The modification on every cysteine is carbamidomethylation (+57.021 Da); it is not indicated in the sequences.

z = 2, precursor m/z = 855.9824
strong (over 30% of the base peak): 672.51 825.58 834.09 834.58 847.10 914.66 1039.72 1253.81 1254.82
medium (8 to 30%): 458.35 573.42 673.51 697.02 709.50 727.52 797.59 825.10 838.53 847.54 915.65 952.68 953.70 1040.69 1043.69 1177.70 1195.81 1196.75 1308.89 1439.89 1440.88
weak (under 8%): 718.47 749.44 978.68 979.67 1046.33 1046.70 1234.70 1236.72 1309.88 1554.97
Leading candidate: TTVRPIEIEVGIMPR, confident, 99%
Monoisotopic mass: 1709.9498 Da; Error: +0.2 ppm; Backbone bonds with an ion: 8 of 14; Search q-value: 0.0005; Taxon: Acidithiobacillus caldus; Neutral mass: 1709.950 Da; Residues the ladder does not order: T1-R4, P5-I6, I8-E9, P14-R15
Marked peaks: 573.42 y5; 672.51 y6; 914.66 y8; 1043.69 y9; 1253.81 y11; 458.35 b4; 797.59 b7; 1039.72 b9; 1195.81 b11; 1308.89 b12; 1439.89 b13; 1236.72 y11-NH3; 1177.70 b11-H2O; 847.10 parent-H2O++; 673.51 y6 isotope; 915.65 y8 isotope; 1040.69 b9 isotope; 1196.75 b11 isotope; 1254.82 y11 isotope; 1309.88 b12 isotope; 1440.88 b13 isotope

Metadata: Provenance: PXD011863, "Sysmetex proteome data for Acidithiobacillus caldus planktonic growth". Sample from Acidithiobacillus caldus. Experimental condition: material: planktonic cells. Digest: trypsin. For these measurements the instrument was LTQ Orbitrap Elite. MS2 resolution: low (0.5 m/z tolerance).